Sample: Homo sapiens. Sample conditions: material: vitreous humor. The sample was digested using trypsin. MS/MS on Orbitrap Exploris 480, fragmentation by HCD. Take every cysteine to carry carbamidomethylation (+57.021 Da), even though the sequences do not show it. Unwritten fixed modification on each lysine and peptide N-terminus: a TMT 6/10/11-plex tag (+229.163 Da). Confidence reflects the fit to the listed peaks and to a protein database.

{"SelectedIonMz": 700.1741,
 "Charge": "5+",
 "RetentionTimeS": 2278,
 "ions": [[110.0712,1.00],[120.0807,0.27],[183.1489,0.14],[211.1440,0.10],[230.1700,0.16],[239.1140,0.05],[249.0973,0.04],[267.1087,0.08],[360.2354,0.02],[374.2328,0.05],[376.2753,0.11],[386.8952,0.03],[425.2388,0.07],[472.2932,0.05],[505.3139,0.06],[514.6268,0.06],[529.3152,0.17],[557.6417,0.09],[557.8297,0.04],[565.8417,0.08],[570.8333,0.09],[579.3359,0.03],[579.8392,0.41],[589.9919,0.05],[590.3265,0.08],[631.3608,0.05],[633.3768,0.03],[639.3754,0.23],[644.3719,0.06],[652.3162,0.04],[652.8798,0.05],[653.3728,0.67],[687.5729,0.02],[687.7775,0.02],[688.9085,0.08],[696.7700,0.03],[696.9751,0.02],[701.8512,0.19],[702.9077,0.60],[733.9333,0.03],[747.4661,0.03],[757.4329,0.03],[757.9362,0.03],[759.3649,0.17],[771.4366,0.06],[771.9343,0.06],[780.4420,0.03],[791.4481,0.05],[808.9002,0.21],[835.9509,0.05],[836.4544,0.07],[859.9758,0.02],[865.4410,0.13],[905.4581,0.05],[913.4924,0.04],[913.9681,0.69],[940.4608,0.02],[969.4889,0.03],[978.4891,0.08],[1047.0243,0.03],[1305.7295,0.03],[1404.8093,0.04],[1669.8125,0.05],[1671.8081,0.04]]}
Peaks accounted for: none
Candidate sequences: no peptide assigned